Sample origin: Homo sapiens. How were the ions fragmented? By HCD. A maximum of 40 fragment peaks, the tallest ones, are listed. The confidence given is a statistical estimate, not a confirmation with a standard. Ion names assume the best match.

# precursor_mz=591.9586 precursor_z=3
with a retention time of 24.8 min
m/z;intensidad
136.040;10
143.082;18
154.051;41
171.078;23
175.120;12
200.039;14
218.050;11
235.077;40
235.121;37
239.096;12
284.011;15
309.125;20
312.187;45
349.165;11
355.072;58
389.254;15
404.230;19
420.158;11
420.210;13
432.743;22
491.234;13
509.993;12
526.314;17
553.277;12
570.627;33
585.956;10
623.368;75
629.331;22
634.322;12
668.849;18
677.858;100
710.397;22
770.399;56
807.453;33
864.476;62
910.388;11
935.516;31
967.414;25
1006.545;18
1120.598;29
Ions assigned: 143.08 [internal AA]; 171.08 [b_2-CH4SO]; 175.12 [y_1]; 235.08 [b_2]; 235.12 [internal PH]; 312.19 [y_5²⁺]; 349.17 [internal PHN]; 389.25 [y_3]; 404.23 [y_7²⁺]; 420.16 [b_4]; 432.74 [y_8²⁺]; 526.31 [y_4]; 570.63 [prec-CH4SO³⁺]; 585.96 [prec-H2O³⁺]; 623.37 [y_5]; 629.33 [y_12²⁺]; 668.85 [y_13-H2O²⁺]; 677.86 [y_13²⁺]; 710.40 [y_6]; 770.40 [y_15²⁺]; 807.45 [y_7]; 864.48 [y_8]; 910.39 [b_9]; 935.52 [y_9]; 967.41 [b_10]; 1006.55 [y_10]; 1120.60 [y_11]
Possible peptides: {"SM(ox)GQPHNAAGPSPHTLR": "almost certain"}
Mods: oxidation on M2
Chemical formula: C73H116N26O24S
Mass error: +9.2 ppm
Cleavages seen: 13 of 16
Species: Homo sapiens
Residues whose order the peaks leave open: S1-M2, G3-Q4, T15-L16